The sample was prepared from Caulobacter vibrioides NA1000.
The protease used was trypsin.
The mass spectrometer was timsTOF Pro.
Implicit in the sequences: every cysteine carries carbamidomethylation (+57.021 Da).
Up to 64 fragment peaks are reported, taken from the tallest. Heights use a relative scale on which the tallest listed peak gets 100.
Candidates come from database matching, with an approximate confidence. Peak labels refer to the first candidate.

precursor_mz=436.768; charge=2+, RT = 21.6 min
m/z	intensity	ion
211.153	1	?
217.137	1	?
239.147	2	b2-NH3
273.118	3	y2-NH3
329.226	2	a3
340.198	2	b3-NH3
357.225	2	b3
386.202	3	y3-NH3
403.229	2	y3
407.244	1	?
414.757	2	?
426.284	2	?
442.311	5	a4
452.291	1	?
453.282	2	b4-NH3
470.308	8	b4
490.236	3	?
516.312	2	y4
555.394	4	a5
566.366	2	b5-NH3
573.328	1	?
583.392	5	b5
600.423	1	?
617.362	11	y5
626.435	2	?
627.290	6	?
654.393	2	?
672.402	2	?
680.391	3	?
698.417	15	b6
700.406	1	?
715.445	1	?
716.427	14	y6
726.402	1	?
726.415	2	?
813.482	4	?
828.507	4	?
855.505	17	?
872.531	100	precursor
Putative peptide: RVTILDR - 0.99
Mods: none; Chemical formula: C37H69N13O11; Calculated mass: 871.5240 Da; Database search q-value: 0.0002; Protein: Lrp-family transcriptional regulator (CCNA_03281, A0A0H3CCW8); Species: Caulobacter vibrioides